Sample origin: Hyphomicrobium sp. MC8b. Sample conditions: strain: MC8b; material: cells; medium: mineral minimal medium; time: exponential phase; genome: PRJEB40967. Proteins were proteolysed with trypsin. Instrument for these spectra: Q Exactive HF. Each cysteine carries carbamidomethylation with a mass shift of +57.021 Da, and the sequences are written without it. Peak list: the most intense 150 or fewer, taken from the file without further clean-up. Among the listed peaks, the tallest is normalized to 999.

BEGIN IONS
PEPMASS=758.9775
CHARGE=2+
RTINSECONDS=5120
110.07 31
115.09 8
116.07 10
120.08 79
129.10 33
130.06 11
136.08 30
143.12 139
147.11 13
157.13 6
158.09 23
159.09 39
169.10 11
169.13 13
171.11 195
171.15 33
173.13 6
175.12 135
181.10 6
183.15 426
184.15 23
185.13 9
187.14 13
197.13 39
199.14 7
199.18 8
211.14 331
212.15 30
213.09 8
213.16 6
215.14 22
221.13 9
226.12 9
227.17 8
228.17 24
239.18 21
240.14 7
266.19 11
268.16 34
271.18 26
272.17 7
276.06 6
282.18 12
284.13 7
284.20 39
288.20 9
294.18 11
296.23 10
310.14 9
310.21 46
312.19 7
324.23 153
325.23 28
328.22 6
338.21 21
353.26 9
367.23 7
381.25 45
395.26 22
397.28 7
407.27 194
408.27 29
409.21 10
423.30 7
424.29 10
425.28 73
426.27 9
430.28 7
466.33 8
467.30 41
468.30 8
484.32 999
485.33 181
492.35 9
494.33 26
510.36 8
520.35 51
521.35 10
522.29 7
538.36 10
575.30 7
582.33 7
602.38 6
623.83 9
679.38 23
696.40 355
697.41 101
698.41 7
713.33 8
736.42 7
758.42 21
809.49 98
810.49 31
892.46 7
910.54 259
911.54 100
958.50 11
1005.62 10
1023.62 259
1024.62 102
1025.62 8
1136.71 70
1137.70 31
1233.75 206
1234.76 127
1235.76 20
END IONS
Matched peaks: 143.12: a2, 158.09: y1-NH3, 169.13: int PV-CO, 171.11: b2, 175.12: y1, 183.15: int LP-CO, 184.15: int LP-CO M+1, 187.14: int IT-CO, 197.13: int PV, 199.18: int II-CO, 211.14: int LP, 212.15: int LP M+1, 213.09: int PD, 213.16: int VL, 215.14: int IT, 227.17: int II, 266.19: b3-H2O, 271.18: y2-NH3, 284.20: b3, 288.20: y2, 294.18: int TIP-H2O, 310.21: int VLP, 312.19: int TIP, 324.23: int LPI, 325.23: int LPI M+1, 328.22: int IIT, 353.26: a4, 381.25: b4, 409.21: int PDPV, 423.30: int VLPI, 425.28: int PIIT, 467.30: y4-NH3, 468.30: y4-NH3 M+1, 484.32: y4, 485.33: y4 M+1, 494.33: b5, 522.29: int PDPVL, 538.36: int PIITI, 679.38: y6-NH3, 696.40: y6, 697.41: y6 M+1, 698.41: y6 M+2, 809.49: y7, 810.49: y7 M+1, 910.54: y8, 911.54: y8 M+1, 1023.62: y9, 1024.62: y9 M+1, 1025.62: y9 M+2, 1136.71: y10, 1137.70: y10 M+1, 1233.75: y11, 1234.76: y11 M+1, 1235.76: y11 M+2
Plausible peptides:
1) AVLPIITIPDPVLR	almost certain
Modified residues: none; Molecular formula: C72H125N17O18; Calculated mass: 1515.9389 Da; Mass error: +1.1 ppm; Intensity explained: 84%; Bond coverage: 10 of 13; From protein: Peptide deformylase (def, A0A1I7MVK3); Measured neutral mass: 1515.940 Da; Order not shown by the fragments: A1-V2, P9-D10, P11-V12